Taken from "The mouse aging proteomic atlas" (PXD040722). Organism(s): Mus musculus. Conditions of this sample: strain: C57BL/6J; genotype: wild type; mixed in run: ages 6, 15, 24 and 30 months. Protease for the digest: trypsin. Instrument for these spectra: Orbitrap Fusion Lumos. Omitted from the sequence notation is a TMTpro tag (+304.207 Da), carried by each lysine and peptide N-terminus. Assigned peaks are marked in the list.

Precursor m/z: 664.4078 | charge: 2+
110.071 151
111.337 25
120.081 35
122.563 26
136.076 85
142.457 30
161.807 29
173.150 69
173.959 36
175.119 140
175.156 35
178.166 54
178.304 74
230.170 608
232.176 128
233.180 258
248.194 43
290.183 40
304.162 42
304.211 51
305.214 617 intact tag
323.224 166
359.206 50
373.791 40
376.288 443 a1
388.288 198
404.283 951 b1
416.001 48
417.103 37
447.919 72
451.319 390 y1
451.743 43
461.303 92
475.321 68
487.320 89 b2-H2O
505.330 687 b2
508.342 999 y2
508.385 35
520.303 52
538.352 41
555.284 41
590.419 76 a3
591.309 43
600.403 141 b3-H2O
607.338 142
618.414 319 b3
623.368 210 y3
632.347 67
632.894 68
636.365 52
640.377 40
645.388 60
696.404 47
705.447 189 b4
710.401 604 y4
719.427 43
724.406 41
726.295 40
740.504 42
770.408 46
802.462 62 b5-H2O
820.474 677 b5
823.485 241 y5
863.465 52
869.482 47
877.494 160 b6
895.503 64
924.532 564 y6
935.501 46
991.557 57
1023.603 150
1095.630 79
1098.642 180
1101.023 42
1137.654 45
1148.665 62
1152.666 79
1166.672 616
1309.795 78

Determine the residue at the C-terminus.
K = lysine.

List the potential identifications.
{"VTISDGK": 0.99}

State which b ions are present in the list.
b1, b2, b3, b4, b5 and b6.

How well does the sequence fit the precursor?
Error +0.5 ppm vs. calculated m/z 664.4075.

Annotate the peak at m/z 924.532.
m/z 924.532 is labelled y6, which refers to the last 6 residues (TISDGK), charge 1+.